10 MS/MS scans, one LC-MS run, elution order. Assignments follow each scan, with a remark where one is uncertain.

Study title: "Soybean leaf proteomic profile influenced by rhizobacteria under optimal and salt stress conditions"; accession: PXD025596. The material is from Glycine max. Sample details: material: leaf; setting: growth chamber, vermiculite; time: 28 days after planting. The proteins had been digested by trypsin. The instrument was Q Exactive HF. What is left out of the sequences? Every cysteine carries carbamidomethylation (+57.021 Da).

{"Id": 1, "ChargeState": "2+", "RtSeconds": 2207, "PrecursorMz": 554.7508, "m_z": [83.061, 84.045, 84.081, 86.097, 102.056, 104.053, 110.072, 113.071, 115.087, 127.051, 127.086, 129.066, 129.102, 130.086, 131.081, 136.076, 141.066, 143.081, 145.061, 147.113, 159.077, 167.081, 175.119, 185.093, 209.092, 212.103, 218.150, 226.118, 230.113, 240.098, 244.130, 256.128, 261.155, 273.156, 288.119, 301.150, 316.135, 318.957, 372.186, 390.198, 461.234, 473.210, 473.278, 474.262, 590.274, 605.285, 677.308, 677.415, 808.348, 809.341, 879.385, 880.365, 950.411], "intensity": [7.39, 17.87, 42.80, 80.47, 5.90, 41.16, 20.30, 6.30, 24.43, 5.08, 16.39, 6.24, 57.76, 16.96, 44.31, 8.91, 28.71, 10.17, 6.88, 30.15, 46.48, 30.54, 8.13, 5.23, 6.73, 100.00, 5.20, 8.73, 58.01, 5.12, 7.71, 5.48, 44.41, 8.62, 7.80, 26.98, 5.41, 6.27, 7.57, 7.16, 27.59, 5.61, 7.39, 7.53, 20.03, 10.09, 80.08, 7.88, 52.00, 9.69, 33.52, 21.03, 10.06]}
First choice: ASAAMSEAENK
Match probability: 99%
Matched intensity: 72%
Backbone bonds with an ion: 9 of 10
Neutral mass: 1107.487 Da
Residues the ladder does not order: A1-S2
Labelled peaks:
147.11 y1+ +K
261.16 y2+ +N
390.20 y3+ +E
461.23 y4+ +A
590.27 y5+ +E
677.31 y6+ +S
808.35 y7+ +M
879.39 y8+ +A
159.08 b2+ +AS
230.11 b3+ +A
301.15 b4+ +A
129.10 y1-H2O+
130.09 y1-NH3+
244.13 y2-NH3+
372.19 y3-H2O+
141.07 b2-H2O+
212.10 b3-H2O+
131.08 a2+
273.16 a4+
115.09 internal AA-CO
143.08 internal AA
288.12 internal SEA
84.05 E-H2O immonium
84.08 K-NH3 immonium
102.06 E immonium
104.05 M immonium

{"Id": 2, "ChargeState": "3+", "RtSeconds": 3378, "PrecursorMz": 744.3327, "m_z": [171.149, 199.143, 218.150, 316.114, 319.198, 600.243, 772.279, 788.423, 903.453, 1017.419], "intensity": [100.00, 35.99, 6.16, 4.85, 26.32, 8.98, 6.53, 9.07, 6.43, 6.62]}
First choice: VVAEDFHGDQDDDGGQQVTAK
Match probability: 90%
Matched intensity: 90%
Backbone bonds with an ion: 5 of 20
Neutral mass: 2229.976 Da
Residues the ladder does not order: A3-D12, G14-V18, A20-K21
Labelled peaks:
218.15 y2+ +AK
319.20 y3+ +T
788.42 y8+
903.45 y9+ +D
199.14 b2+ +VV
171.15 a2+
316.11 internal AED

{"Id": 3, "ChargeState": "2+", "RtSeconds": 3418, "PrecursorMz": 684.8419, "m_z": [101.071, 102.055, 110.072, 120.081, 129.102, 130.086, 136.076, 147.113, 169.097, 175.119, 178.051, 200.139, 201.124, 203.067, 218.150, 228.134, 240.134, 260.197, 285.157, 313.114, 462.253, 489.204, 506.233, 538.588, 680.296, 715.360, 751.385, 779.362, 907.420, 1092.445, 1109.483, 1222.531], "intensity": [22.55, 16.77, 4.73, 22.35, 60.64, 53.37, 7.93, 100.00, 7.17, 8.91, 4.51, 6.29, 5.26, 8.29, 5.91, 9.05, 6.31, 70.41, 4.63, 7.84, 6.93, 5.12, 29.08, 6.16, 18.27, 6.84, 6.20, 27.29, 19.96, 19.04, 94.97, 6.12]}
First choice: RFSDSSVQSDIK
Match probability: 99%
Matched intensity: 84%
Backbone bonds with an ion: 6 of 11
Neutral mass: 1367.669 Da
Residues the ladder does not order: R1-D4, S9-D10
Labelled peaks:
147.11 y1+ +K
260.20 y2+ +I
462.25 y4+ +SD
506.23 b4+
680.30 b6+ +SS
779.36 b7+ +V
907.42 b8+ +Q
1109.48 b10+ +SD
129.10 y1-H2O+
130.09 y1-NH3+
489.20 b4-NH3+
1092.45 b10-NH3+
200.14 internal VQ-CO
203.07 internal SD
228.13 internal VQ
101.07 Q immonium
120.08 F immonium

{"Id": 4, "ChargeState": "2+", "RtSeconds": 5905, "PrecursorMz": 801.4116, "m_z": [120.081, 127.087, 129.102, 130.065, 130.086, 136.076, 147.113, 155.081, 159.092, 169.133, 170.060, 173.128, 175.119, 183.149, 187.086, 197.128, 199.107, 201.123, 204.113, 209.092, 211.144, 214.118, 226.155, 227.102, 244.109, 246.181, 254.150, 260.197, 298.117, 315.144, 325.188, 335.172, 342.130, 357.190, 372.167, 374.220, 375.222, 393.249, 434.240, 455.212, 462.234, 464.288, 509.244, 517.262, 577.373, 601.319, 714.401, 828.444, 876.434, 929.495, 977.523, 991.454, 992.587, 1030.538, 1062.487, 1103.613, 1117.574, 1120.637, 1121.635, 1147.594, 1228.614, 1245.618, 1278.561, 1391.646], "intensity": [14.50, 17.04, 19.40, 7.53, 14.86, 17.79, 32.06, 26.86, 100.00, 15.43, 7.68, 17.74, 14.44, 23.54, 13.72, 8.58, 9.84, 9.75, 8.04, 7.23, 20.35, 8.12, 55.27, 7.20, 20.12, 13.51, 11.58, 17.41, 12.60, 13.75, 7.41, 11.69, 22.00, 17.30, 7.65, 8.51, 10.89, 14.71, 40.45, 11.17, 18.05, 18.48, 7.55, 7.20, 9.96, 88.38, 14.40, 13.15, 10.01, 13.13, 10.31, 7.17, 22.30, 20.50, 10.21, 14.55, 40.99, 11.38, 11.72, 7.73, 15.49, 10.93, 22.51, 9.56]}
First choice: LGWQSTTNLPEDLK
Match probability: 99%
Matched intensity: 42%
Backbone bonds with an ion: 10 of 13
Neutral mass: 1600.809 Da
Residues the ladder does not order: L1-W3, P10-E11
Labelled peaks:
147.11 y1+ +K
260.20 y2+ +L
375.22 y3+ +D
601.32 y5+ +PE
714.40 y6+ +L
828.44 y7+ +N
929.50 y8+ +T
1030.54 y9+ +T
1117.57 y10+ +S
1245.62 y11+ +Q
357.19 b3+ +LGW
129.10 y1-H2O+
130.09 y1-NH3+
1228.61 y11-NH3+
325.19 internal NLP
342.13 internal PED
372.17 internal GWQ
455.21 internal LPED
159.09 W immonium
Probable second peptide in the scan: EPGPVQGGTTVIAFVK/2 at m/z 800.44, with b2+ 227.10, y2+ 246.18, y3+ 393.25, y4+ 464.29, y5+ 577.37, y11+ 1120.64

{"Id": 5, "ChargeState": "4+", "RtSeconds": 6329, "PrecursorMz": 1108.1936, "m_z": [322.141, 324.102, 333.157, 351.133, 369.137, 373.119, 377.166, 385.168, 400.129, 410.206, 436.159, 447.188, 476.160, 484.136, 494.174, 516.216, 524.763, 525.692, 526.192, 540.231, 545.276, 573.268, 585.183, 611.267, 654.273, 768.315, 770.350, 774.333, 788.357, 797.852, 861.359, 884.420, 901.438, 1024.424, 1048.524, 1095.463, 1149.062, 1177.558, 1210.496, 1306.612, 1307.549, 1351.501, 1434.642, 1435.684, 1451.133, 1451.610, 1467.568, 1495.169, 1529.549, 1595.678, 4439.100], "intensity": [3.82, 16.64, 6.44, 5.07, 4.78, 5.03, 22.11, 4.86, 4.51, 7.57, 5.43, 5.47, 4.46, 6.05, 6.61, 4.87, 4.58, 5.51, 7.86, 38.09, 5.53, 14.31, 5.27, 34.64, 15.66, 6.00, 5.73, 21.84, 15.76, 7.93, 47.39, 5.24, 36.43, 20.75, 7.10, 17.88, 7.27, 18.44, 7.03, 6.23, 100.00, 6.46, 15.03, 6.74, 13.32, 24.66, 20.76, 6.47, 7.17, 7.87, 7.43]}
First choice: YCCTGPNNTAETCPPTNYSQIFEEQCPDAYSYAYDDK
Match probability: 90%
Matched intensity: 63%
Backbone bonds with an ion: 14 of 36
Neutral mass: 4428.745 Da
Residues the ladder does not order: Y1-C2, G5-C13, P14-Q25, D35-K37
Labelled peaks:
377.17 y3+ +DDK
540.23 y4+ +Y
611.27 y5+ +A
774.33 y6+ +Y
861.36 y7+ +S
1024.42 y8+ +Y
1095.46 y9+ +A
1210.50 y10+ +D
1307.55 y11+ +P
654.27 y11++
1467.57 y12+ +C
1451.13 y24++
324.10 b2+ +YC
484.14 b3+ +C
585.18 b4+ +T
1529.55 b13+
1351.50 b12-H2O+
322.14 internal AYS
373.12 internal CPD
410.21 internal PPTN
447.19 internal PDAY
573.27 internal PPTNY

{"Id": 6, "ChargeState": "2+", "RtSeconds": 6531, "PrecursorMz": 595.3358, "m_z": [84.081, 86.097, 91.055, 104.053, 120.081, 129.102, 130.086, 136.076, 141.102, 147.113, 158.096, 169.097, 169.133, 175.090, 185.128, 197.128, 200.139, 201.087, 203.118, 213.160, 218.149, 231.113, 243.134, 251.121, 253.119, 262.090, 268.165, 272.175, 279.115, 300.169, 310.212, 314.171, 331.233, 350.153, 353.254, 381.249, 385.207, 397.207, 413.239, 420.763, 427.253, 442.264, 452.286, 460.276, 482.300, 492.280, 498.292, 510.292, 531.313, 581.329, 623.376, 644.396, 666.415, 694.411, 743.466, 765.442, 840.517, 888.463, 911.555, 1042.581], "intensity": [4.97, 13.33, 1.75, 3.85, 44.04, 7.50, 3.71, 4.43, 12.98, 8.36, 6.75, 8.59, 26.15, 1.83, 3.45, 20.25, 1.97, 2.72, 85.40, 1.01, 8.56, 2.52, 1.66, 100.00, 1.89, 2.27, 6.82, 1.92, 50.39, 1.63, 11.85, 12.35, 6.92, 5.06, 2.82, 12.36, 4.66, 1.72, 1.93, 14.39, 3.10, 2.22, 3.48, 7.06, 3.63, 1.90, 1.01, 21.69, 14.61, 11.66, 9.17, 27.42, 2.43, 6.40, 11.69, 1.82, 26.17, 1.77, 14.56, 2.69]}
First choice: FMAPVLAEIAK
Match probability: 99%
Matched intensity: 78%
Backbone bonds with an ion: 9 of 10
Neutral mass: 1188.657 Da
Residues the ladder does not order: F1-M2
Labelled peaks:
147.11 y1+ +K
218.15 y2+ +A
331.23 y3+ +I
460.28 y4+ +E
531.31 y5+ +A
644.40 y6+ +L
743.47 y7+ +V
840.52 y8+ +P
420.76 y8++
911.56 y9+ +A
279.12 b2+ +FM
350.15 b3+ +A
129.10 y1-H2O+
130.09 y1-NH3+
200.14 y2-H2O+
442.26 y4-H2O+
251.12 a2+
141.10 internal AP-CO
169.10 internal AP
169.13 internal PV-CO
185.13 internal LA
197.13 internal PV
201.09 internal AE
213.16 internal VL
243.13 internal EI
268.17 internal APV
310.21 internal PVL
314.17 internal LAE
381.25 internal APVL
385.21 internal AEIA
413.24 internal VLAE
427.25 internal LAEI
510.29 internal PVLAE
623.38 internal PVLAEI
84.08 K-NH3 immonium
86.10 L/I immonium
104.05 M immonium
120.08 F immonium

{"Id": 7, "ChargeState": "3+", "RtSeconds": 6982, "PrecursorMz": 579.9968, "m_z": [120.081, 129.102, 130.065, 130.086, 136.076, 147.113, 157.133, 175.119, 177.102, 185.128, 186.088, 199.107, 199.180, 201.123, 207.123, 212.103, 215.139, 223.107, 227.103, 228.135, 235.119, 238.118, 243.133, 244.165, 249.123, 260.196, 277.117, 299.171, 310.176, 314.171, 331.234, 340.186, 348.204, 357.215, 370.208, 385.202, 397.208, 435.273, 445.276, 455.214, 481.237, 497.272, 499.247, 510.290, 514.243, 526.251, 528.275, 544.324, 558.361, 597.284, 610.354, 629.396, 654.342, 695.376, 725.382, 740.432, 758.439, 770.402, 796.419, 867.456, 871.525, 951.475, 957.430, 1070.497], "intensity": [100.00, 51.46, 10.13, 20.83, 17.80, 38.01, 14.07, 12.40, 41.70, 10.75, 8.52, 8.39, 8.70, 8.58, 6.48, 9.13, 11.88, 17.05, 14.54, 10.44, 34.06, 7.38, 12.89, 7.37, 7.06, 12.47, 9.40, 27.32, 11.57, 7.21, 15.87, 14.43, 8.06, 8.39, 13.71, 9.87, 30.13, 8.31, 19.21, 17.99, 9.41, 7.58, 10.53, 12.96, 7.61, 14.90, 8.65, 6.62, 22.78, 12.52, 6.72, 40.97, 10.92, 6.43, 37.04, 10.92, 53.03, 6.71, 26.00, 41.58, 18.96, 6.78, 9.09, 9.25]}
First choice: AAKPEIDAAIEALNALK
Match probability: 99%
Matched intensity: 49%
Backbone bonds with an ion: 12 of 16
Neutral mass: 1736.969 Da
Residues the ladder does not order: A1-E5
Labelled peaks:
147.11 y1+ +K
260.20 y2+ +L
331.23 y3+ +A
445.28 y4+ +N
558.36 y5+ +L
629.40 y6+ +A
758.44 y7+ +E
871.53 y8+ +I
497.27 b5+
610.35 b6+ +I
725.38 b7+ +D
796.42 b8+ +A
867.46 b9+ +A
129.10 y1-H2O+
130.09 y1-NH3+
740.43 y7-H2O+
695.38 b14-H2O++
299.17 internal ALN
314.17 internal AIE
340.19 internal PEI
370.21 internal ALNA
455.21 internal PEID
526.25 internal PEIDA
597.28 internal PEIDAA

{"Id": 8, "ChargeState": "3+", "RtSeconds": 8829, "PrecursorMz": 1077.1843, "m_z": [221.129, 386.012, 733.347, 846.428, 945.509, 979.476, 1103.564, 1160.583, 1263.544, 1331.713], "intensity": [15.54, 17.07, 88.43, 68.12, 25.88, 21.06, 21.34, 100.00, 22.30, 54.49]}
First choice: TFSTEEEAIDLANDTVYGLGSAVISNDLER
Match probability: 60%
Other possibilities: anything else (40%)
Neutral mass: 3228.531 Da
Labelled peaks:
733.35 y6+
846.43 y7+ +I
945.51 y8+ +V
1103.56 y10+ +SA
1160.58 y11+ +G
221.13 a2+

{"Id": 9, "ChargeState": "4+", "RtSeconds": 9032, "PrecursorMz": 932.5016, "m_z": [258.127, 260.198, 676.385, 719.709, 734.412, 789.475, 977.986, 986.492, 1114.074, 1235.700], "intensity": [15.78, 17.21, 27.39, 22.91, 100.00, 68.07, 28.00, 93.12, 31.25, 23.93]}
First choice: ESLGTLKPYFNHESPVTAIAAIQELEVLSTLDLK
Match probability: 60%
Other possibilities: anything else (40%)
Neutral mass: 3725.977 Da
Labelled peaks:
260.20 y2+ +LK
676.39 y6+
789.48 y7+ +L
986.49 b18++
1114.07 b21++ +IAA
977.99 b18-NH3++

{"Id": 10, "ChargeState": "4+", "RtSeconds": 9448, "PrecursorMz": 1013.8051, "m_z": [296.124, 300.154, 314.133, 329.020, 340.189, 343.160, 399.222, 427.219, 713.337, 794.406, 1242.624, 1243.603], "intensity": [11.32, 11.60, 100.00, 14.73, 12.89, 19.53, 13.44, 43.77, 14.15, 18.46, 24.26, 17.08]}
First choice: SPELQASVINDLVLLSCVGLRPVLVHGGGPEINSWLGR
Match probability: 60%
Other possibilities: anything else (40%)
Neutral mass: 4051.191 Da
Labelled peaks:
1242.62 y12+
314.13 b3+ +SPE
427.22 b4+ +L
713.34 b7+ +QAS
296.12 b3-H2O+
794.41 b8-H2O+
399.22 a4+
340.19 internal PEL
343.16 internal IND